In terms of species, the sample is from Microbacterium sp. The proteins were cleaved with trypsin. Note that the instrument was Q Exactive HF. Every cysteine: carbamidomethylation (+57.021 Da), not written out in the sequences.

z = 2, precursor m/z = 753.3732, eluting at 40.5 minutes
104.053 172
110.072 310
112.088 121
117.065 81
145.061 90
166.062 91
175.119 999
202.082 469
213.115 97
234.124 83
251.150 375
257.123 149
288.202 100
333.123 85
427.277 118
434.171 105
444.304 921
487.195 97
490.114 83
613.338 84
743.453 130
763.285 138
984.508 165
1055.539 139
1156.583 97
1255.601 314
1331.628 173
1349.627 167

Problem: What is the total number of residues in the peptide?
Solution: Its length is 14 residues.

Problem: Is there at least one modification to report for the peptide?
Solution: The answer is no.

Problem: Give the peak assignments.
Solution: immonium M at 104.053 | immonium R-NH3 at 112.088 | a2+ at 117.065 | b2+ at 145.061 | y1+ at 175.119 | b3+ at 202.082 | b4+ at 333.123 | y3-NH3+ at 427.277 | b5+ at 434.171 | y3+ at 444.304 | b6-H2O+ at 487.195 | y5-NH3+ at 613.338 | y6+ at 743.453 | y8-NH3+ at 984.508 | y9-NH3+ at 1055.539 | b13+ at 1331.628

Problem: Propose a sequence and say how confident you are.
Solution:
  SGGMTAEEIADLRR | confident, 99%

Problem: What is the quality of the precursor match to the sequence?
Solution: Theory gives m/z 753.3725; the error is then +1.0 ppm.

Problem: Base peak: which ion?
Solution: m/z 175.119 corresponds to y1+, i.e. the last residue (R), charge 1+.

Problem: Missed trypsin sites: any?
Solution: Missed cleavages: 1; C-terminal to R13.